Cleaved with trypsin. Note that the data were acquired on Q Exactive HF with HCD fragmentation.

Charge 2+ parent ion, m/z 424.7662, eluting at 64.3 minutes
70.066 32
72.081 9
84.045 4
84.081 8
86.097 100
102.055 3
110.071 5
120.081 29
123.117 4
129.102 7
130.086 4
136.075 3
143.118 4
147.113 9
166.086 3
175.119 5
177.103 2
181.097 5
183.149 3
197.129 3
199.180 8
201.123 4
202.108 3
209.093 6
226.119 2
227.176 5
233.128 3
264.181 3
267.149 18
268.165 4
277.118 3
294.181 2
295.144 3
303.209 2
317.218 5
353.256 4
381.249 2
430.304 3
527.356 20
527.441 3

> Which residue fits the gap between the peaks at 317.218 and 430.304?
Observed 113.086, residue mass 113.084, matched to leucine or isoleucine (L/I).

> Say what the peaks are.
147.113	y1 +K
317.218	y3 +GI
430.304	y4 +L
527.356	y5 +P
264.181	y5(2+)
209.093	b2 +[Gln->pyro-Glu]-QP
129.102	y1-H2O
130.086	y1-NH3
84.045	a1
181.097	a2
294.181	a3
268.165	internal PLG
381.249	internal LPLG
70.066	imm(P)
84.081	imm(K-NH3)
86.097	imm(L/I)

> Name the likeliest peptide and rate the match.
[Gln->pyro-Glu]-QPLPLGIK
Match confidence: 0.90
Other contenders: [Gln->pyro-Glu]-QPLPLGLK 0.05
Leucine and isoleucine cannot be told apart here.

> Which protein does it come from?
Paralemmin-1 (PALM, O75781), residues 197 to 204 (not unique: other genes encoding it, 2).

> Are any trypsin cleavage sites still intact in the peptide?
No, none.

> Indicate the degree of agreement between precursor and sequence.
Taking 424.7656 as the calculated m/z, the error equals +1.3 ppm.

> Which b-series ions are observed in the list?
b2.